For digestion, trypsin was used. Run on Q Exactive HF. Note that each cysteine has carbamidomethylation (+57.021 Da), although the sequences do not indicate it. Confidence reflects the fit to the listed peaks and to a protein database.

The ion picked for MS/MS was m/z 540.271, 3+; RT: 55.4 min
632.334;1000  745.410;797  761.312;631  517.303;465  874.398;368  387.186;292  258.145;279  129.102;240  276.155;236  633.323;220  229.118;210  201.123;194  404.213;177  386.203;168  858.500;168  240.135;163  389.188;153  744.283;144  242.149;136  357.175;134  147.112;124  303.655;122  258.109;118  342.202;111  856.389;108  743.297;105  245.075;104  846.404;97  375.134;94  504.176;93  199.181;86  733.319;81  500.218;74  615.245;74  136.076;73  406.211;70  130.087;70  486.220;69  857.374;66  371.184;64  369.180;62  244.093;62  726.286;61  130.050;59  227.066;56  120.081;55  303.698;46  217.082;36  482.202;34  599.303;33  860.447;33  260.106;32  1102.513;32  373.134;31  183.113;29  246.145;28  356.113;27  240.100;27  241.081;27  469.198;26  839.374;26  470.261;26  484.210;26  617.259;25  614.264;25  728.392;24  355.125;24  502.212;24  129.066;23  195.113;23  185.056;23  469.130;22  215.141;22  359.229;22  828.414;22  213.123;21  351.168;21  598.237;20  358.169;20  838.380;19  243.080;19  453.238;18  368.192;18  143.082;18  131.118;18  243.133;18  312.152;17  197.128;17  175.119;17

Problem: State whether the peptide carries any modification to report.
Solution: No.

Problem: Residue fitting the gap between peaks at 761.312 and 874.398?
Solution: For a gap of 113.086, the match is leucine or isoleucine (L/I), with residue mass 113.084.

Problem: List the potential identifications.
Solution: KEMQDELLDLQEK
P(correct): 0.99
Could also be: -

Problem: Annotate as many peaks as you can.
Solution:
ion	m/z
y5	632.334
y6	745.410
b6	761.312
y4	517.303
b7	874.398
y3-17	387.186
b2	258.145
y1-18	129.102
y2	276.155
int. LD	229.118
int. LD-28	201.123
y3	404.213
y3-18	386.203
y7	858.500
b2-18	240.135
b3	389.188
b6-17	744.283
int. LQ	242.149
int. DLQ	357.175
y1	147.112
int. QE	258.109
int. LLD	342.202
b7-18	856.389
b6-18	743.297
int. DE	245.075
a7	846.404
int. MQD	375.134
int. EMQD	504.176
a6	733.319
b4-17	500.218
b5-17	615.245
y1-17	130.087
int. QDEL	486.220
b7-17	857.374
int. QD	244.093
int. DE-18	227.066
int. DE-28	217.082
b10-18(2+)	599.303
int. MQ	260.106
b9	1102.513
int. QDE	373.134
int. QE-18	240.100
int. LDLQ	470.261
b5-18	614.264
y6-17	728.392
int. QDE-18	355.125
int. EL-28	215.141
int. EL	243.133

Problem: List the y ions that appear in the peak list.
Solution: y1, y2, y3, y4, y5, y6 and y7.

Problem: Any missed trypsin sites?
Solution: 1 (after K1).

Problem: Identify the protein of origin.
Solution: Quaternary amine transport ATP-binding protein (IGS65_002935, A0AAX1K3U8), residues 200 to 212.

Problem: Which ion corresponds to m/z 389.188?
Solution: Peak at m/z 389.188, assigned b3: the first 3 residues (KEM), charge 1+.